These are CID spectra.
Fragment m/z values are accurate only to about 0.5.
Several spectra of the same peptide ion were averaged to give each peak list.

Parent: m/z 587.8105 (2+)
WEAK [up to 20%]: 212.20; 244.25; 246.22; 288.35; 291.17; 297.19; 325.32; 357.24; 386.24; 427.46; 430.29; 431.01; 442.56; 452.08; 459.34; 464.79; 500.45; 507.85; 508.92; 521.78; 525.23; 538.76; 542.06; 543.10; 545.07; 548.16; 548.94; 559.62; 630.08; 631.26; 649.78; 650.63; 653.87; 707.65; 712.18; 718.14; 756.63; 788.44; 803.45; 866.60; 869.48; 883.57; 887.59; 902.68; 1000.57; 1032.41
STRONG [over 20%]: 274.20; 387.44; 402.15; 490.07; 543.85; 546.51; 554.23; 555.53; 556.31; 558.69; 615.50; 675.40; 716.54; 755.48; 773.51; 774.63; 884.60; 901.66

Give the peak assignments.
a_2 at 246.22, b_2 at 274.20, y_2 at 288.35, y_3 or y_7++ at 387.44, b_3 at 402.15, b_4 at 459.34, y_4 at 500.45, b_6 at 675.40, y_6 at 716.54, y_7 at 773.51, y_7 isotope at 774.63, b_7 at 788.44, b_8-H2O at 869.48, y_8-H2O at 883.57, y_8-NH3 at 884.60, b_8 at 887.59, y_8 at 901.66, y_8 isotope at 902.68

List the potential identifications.
LC[Carbamidomethyl]QGSEIVVK[Acetyl]
Estimated probability: 99%

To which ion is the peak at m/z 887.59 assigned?
m/z 887.59 is assigned as b_8, that is, the first 8 residues (LCQGSEIV), charge 1+.